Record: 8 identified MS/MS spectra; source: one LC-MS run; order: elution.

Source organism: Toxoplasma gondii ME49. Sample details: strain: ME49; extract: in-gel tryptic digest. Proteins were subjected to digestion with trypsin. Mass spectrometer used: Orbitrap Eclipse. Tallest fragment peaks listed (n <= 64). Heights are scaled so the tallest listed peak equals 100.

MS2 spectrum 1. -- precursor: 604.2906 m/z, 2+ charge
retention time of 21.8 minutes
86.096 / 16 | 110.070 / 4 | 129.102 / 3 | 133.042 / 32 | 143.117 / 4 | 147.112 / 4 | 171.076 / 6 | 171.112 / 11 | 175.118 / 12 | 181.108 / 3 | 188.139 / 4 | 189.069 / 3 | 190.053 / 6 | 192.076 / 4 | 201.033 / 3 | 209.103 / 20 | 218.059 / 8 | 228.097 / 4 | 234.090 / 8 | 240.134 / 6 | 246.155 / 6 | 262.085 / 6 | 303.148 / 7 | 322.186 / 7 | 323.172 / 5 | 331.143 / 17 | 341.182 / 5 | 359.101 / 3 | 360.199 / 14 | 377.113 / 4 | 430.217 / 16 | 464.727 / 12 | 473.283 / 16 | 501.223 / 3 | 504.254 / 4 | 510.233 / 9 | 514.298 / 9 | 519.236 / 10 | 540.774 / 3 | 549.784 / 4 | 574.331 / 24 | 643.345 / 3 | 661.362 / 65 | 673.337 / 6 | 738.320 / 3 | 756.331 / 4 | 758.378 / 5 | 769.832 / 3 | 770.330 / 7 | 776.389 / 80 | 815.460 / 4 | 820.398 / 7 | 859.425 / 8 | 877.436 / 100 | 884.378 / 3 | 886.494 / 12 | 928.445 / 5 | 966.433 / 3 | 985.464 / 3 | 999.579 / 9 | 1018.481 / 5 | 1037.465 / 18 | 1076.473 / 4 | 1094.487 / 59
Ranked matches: {"LGC[+57.0215]TDSTLNAR": "99%"}
Ions assigned: Imm-L/I = 86.096, Imm-C(cam) = 133.042, a2 = 143.117, b2 = 171.112, y1 = 175.118, int. GC[+57.0215] = 218.059, int. C[+57.0215]T-CO = 234.090, y2 = 246.155, int. C[+57.0215]T = 262.085, a3 = 303.148, b3 = 331.143, int. C[+57.0215]TD-H2O = 359.101, y3 = 360.199, int. C[+57.0215]TD = 377.113, y8-H2O 2+ = 430.217, y4 = 473.283, y9-H2O 2+ = 510.233, y9 2+ = 519.236, y5 = 574.331, y6-H2O = 643.345, y6 = 661.362, y7-H2O = 758.378, y7 = 776.389, y8-H2O = 859.425, y8 = 877.436, y9 = 1037.465, y10-H2O = 1076.473, y10 = 1094.487

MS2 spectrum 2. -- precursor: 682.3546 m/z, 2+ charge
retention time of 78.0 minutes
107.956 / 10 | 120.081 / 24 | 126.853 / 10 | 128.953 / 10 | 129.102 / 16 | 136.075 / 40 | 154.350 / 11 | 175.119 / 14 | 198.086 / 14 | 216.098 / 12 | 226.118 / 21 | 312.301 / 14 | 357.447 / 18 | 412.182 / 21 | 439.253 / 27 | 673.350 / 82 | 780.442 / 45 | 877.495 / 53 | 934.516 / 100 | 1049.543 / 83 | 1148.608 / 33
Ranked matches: {"QSVDGPPTFIFR": "99%"}
Protein's organism: Toxoplasma gondii
Ions assigned: Imm-F = 120.081, y1 = 175.119, b2-H2O = 198.086, b2 = 216.098, b4-H2O = 412.182, y7 2+ = 439.253, prec-H2O 2+ = 673.350, y6 = 780.442, y7 = 877.495, y8 = 934.516, y9 = 1049.543, y10 = 1148.608

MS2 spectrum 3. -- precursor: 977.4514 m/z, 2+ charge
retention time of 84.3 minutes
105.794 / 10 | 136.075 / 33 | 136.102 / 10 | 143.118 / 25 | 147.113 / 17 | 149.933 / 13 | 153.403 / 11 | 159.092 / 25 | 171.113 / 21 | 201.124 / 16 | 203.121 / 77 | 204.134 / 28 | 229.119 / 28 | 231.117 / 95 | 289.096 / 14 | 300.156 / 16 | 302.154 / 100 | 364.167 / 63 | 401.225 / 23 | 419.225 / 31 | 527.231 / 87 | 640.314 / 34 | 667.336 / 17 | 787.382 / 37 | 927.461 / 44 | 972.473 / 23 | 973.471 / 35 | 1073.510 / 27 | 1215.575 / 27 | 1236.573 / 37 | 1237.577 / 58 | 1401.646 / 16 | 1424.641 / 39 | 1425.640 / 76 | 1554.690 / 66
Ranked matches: {"MVAVEGMYTGQFIYC[+57.0215]GK": "99%"}
Protein's organism: Toxoplasma gondii
Ions assigned: Imm-Y = 136.075, int. VA-CO = 143.118, y1 = 147.113, int. VA = 171.113, int. VE-CO = 201.124, a2 = 203.121, y2 = 204.134, int. VE = 229.119, b2 = 231.117, int. AVE = 300.156, b3 = 302.154, y3 = 364.167, b4 = 401.225, y4 = 527.231, y5 = 640.314, y6 = 787.382, y8 = 972.473, y9 = 1073.510, y10 = 1236.573, y12 = 1424.641

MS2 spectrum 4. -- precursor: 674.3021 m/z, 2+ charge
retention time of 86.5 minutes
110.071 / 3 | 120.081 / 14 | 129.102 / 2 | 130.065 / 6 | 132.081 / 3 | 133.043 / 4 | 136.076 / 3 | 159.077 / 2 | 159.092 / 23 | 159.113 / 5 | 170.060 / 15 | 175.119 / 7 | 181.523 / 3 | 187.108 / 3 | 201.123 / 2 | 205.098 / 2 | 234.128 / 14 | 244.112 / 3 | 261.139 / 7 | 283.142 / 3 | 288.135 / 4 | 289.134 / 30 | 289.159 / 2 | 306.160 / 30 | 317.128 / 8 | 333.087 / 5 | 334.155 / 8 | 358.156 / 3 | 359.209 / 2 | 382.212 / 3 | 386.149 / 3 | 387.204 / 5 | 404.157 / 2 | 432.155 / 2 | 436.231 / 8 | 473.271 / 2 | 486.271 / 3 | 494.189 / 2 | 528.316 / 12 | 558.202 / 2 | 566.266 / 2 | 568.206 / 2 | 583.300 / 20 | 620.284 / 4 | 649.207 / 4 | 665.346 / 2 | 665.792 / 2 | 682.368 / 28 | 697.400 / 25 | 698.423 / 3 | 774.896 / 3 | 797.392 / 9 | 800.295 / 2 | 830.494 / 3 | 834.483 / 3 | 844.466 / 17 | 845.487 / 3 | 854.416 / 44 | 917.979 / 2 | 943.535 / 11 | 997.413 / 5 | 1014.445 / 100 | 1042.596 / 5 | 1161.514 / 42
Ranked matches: {"WFC[+57.0215]GDVFFNR": "99%"}
Protein's organism: Toxoplasma gondii
Ions assigned: Imm-F = 120.081, Imm-C(cam) = 133.043, Imm-W = 159.092, y1 = 175.119, y2 = 289.159, a2 = 306.160, int. C[+57.0215]GD = 333.087, b2 = 334.155, int. C[+57.0215]GDV = 432.155, y3 = 436.231, b3 = 494.189, y4 = 583.300, y5-NH3 = 665.346, prec-NH3 2+ = 665.792, y5 = 682.368, y6 = 797.392, y7 = 854.416, y8-NH3 = 997.413, y8 = 1014.445, y9 = 1161.514
Likely also present: M[+15.9949]YQESYLDEFGIPANVK/3 at m/z 673.98, with y5 = 528.316, b4 = 568.206, y7 = 698.423, y8 = 845.487

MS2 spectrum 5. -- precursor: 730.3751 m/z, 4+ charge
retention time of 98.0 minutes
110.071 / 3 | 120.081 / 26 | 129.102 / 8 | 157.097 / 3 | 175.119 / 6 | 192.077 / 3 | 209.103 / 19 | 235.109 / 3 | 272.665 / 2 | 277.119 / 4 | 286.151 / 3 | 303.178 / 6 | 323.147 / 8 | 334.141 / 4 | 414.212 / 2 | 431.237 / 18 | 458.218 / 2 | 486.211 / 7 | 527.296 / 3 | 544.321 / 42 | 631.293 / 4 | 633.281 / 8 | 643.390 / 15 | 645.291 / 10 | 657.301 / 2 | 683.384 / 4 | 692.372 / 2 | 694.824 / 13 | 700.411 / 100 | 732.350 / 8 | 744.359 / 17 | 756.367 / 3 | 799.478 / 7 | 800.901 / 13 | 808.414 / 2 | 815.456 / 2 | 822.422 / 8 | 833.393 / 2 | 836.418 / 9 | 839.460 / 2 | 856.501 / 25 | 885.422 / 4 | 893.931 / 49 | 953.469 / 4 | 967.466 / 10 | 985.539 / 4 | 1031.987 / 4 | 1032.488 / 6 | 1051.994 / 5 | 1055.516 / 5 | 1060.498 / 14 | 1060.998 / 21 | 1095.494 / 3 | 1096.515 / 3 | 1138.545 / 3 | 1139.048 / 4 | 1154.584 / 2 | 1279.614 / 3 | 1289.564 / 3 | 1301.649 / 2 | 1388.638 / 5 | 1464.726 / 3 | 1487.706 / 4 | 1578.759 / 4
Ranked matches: {"AHNYFVTFDGHVVLADFEGVGVLQQR": "90%"}
Protein's organism: Toxoplasma gondii
Ions assigned: Imm-H = 110.071, Imm-F = 120.081, int. GV-CO = 129.102, int. GV = 157.097, y1 = 175.119, b2 = 209.103, y4 2+ = 272.665, int. FE = 277.119, y2-NH3 = 286.151, y2 = 303.178, b3 = 323.147, int. ADF = 334.141, y3-NH3 = 414.212, y3 = 431.237, a4 = 458.218, b4 = 486.211, y4-NH3 = 527.296, y4 = 544.321, b5 = 633.281, y5 = 643.390, b11 2+ = 645.291, y6-NH3 = 683.384, b12 2+ = 694.824, y6 = 700.411, b6 = 732.350, b13 2+ = 744.359, y7 = 799.478, b14 2+ = 800.901, y15 2+ = 815.456, b7 = 833.393, b15 2+ = 836.418, y8 = 856.501, b16-NH3 2+ = 885.422, b16 2+ = 893.931, b17 2+ = 967.466, y9 = 985.539, b18 2+ = 1031.987, b18 2+ M+1 = 1032.488, b19-NH3 2+ = 1051.994, b19 2+ = 1060.498, b19 2+ M+1 = 1060.998, b9 = 1095.494, b21 2+ = 1138.545, b21 2+ M+1 = 1139.048, b11 = 1289.564, y12-NH3 = 1301.649, b12 = 1388.638, b13 = 1487.706

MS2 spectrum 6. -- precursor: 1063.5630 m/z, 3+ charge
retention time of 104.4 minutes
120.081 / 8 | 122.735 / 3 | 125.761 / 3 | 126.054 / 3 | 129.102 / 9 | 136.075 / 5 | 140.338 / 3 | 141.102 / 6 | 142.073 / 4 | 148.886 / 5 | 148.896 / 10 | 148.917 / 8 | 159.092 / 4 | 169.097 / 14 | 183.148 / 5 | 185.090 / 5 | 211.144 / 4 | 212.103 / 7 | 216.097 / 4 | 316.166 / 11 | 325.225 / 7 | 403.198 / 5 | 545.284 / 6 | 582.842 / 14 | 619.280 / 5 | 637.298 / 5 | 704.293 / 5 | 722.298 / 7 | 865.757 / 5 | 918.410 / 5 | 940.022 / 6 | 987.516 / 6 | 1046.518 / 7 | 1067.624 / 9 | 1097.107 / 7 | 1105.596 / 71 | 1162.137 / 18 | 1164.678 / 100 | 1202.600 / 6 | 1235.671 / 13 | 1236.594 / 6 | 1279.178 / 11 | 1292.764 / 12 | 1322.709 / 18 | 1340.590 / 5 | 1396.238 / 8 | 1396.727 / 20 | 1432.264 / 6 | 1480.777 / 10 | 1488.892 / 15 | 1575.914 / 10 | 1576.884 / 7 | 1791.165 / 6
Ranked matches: {"GTAPAFSSFLPSFSSESPVKPPAGTVVASLPR": "90%"}
Protein's organism: Toxoplasma gondii
Ions assigned: Imm-F = 120.081, int. AP-CO = 141.102, int. AP = 169.097, int. LP-CO = 183.148, int. PS = 185.090, int. LP = 211.144, b3-H2O = 212.103, int. PAF = 316.166, int. PVK = 325.225, int. PAFS = 403.198, y12 2+ = 582.842, int. PAFSSF = 637.298, y19 2+ = 940.022, y11 = 1067.624, y22 2+ = 1105.596, y23 2+ = 1162.137, y12 = 1164.678, y24 2+ = 1235.671, y25 2+ = 1279.178, y13 = 1292.764, y26 2+ = 1322.709, y27 2+ = 1396.238, y15 = 1488.892, y16 = 1575.914

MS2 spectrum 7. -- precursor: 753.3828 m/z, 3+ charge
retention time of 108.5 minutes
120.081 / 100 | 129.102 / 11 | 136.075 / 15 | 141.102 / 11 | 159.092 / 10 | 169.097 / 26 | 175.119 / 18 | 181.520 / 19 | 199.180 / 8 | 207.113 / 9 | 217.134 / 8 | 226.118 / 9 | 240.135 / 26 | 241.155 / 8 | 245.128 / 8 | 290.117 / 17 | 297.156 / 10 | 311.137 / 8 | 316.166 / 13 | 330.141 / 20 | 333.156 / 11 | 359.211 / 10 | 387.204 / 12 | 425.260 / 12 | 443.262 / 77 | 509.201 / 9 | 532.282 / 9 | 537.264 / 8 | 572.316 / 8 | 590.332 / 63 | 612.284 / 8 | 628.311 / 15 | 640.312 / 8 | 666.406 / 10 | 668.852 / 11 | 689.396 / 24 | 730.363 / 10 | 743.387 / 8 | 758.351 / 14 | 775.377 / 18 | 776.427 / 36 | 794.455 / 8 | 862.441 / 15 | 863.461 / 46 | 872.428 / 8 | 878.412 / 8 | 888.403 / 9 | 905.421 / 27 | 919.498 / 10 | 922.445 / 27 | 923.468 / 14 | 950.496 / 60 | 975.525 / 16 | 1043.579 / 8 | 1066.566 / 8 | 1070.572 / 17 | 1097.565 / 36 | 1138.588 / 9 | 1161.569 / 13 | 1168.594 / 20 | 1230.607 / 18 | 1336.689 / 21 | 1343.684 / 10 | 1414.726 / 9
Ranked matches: {"NSQLNAFFPAAFSSSVFPAGAK": "99%"}
Protein's organism: Toxoplasma gondii
Ions assigned: Imm-F = 120.081, y1-H2O = 129.102, int. PA-CO = 141.102, int. PA = 169.097, int. FP-CO = 217.134, int. PAG = 226.118, int. PAA = 240.135, int. FP = 245.128, int. PAGA = 297.156, int. FPA = 316.166, b3 = 330.141, int. NAF = 333.156, int. FPAA = 387.204, y5 = 443.262, y6 = 590.332, b6 = 628.311, y14 2+ = 668.852, y7 = 689.396, b7-NH3 = 758.351, b7 = 775.377, y8 = 776.427, y9 = 863.461, b8-NH3 = 905.421, b8 = 922.445, y10 = 950.496, y11 = 1097.565, b11 = 1161.569, y12 = 1168.594, y14 = 1336.689

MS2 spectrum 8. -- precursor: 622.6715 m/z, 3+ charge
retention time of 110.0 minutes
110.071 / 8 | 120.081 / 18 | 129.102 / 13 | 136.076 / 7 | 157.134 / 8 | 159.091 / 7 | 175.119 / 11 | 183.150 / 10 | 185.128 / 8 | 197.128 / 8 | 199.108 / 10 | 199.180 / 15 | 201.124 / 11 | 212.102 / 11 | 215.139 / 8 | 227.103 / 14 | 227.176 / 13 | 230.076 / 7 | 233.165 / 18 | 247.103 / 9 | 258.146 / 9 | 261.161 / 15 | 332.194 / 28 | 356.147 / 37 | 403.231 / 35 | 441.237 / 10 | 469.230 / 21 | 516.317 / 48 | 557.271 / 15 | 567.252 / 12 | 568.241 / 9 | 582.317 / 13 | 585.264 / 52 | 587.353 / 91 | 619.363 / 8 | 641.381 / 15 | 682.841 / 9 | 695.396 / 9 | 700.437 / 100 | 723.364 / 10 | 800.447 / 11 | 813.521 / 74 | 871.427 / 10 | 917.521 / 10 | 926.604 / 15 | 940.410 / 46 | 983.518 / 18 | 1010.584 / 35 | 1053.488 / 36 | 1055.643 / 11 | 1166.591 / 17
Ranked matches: {"GGDQGAVPEEILLALAGQK": "99%"}
Protein's organism: Toxoplasma gondii
Ions assigned: y1-H2O = 129.102, int. LA-CO = 157.134, int. LA = 185.128, int. VP = 197.128, int. PE-CO = 199.108, int. IL-CO = 199.180, int. PE = 227.103, int. IL = 227.176, b3 = 230.076, y2-NH3 = 258.146, y3 = 332.194, int. PEE = 356.147, y4 = 403.231, int. PEEI = 469.230, y5 = 516.317, a7 = 557.271, b7-H2O = 567.252, b7-NH3 = 568.241, int. PEEIL = 582.317, b7 = 585.264, y6 = 587.353, y12 2+ = 641.381, int. PEEILL = 695.396, y7 = 700.437, y8 = 813.521, y9 = 926.604, b10 = 940.410, b11 = 1053.488, y10 = 1055.643